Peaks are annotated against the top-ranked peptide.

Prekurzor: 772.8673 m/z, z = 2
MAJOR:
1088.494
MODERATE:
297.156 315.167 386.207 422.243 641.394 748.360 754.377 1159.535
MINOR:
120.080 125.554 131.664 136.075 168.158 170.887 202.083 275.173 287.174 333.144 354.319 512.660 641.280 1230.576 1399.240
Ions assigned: 748.360 [y5], 1088.494 [y9], 1159.535 [y10], 1230.576 [y11], 202.083 [b2], 315.167 [b3], 386.207 [b4], 297.156 [b3-H2O], 287.174 [a3], 136.075 [immonium Y]
What it could be:
1) [+43.0058]-ASLAAPGADHYC[+57.0215]LR: doubtful
Observed mass: 1543.720 Da

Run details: Species listed for the study: Spodoptera frugiperda and Trichoplusia ni. Sample details: strain: High Five; material: cells; extract: tryptic peptides, high pH reversed-phase prefractionated; method: MaxQuant Andromeda peak list, HCD FTMS. The enzyme used for digestion was trypsin. Fragment m/z values are singly charged equivalents where a charge could be assigned, and as recorded otherwise.